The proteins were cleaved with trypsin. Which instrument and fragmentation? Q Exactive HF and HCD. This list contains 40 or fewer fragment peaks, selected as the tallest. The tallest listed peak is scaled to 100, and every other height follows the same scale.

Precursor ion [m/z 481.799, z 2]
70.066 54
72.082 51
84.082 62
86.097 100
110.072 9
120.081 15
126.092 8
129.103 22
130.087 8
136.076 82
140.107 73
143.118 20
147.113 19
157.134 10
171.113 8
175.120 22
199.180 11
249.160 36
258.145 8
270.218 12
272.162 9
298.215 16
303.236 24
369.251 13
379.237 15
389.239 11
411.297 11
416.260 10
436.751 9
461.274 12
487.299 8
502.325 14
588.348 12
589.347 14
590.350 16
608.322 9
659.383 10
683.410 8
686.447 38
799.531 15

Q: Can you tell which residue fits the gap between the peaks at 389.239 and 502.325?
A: The match is leucine or isoleucine (L/I): gap 113.086, residue mass 113.084.

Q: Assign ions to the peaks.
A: 147.11 [y1], 389.24 [y3], 502.33 [y4], 686.45 [y5], 799.53 [y6], 461.27 [b3], 129.10 [y1-H2O], 130.09 [y1-NH3], 258.15 [y2-H2O], 249.16 [a2], 411.30 [internal-LK(prop)I], 84.08 [imm K-NH3], 86.10 [imm L/I], 136.08 [imm Y]

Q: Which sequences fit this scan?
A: YLK(prop)IIEK - fairly high, 90%

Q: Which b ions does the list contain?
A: b3.

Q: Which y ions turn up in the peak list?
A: y1, y3, y4, y5 and y6.

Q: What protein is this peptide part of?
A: AP-1 complex subunit mu-1 (AP1M1, Q9BXS5), residues 394 to 400.

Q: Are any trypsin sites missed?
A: Missed cleavages: none.